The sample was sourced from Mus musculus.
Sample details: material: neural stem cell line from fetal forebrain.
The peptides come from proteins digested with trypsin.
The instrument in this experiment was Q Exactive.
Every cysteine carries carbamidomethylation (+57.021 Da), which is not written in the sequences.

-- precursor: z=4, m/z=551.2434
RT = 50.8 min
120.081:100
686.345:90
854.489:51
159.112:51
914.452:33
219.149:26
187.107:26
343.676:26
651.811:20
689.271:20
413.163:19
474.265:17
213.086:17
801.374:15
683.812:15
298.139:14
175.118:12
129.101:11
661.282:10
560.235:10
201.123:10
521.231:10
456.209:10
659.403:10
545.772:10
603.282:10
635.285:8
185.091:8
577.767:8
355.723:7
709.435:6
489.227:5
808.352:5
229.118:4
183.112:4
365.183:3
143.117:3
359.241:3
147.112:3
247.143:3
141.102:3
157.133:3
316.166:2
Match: FPAEDEFPDLSSHNNHM[+15.9949]AK
Conf.: firm
Formula: C95H136N26O33S
Error: -1.8 ppm
Matched intensity: 41%
Bond coverage: 9 of 18
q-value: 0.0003
Taxon: Mus musculus
Measured neutral mass: 2200.944 Da
Marked peaks:
| m/z | ion |
|---|---|
| 120.08 | immonium F |
| 651.81 | y12-CH4SO++ |
| 689.27 | b6 |
| 413.16 | int PAED |
| 683.81 | y12++ |
| 298.14 | int PAE |
| 129.10 | y1-H2O |
| 661.28 | a6 |
| 560.24 | b5 |
| 201.12 | y2-NH3 |
| 521.23 | y9++ |
| 456.21 | y12+++ |
| 545.77 | y10-CH4SO++ |
| 603.28 | y11-CH4SO++ |
| 635.29 | y11++ |
| 577.77 | y10++ |
| 489.23 | y9-CH4SO++ |
| 365.18 | y3 |
| 147.11 | y1 |
| 316.17 | b3 |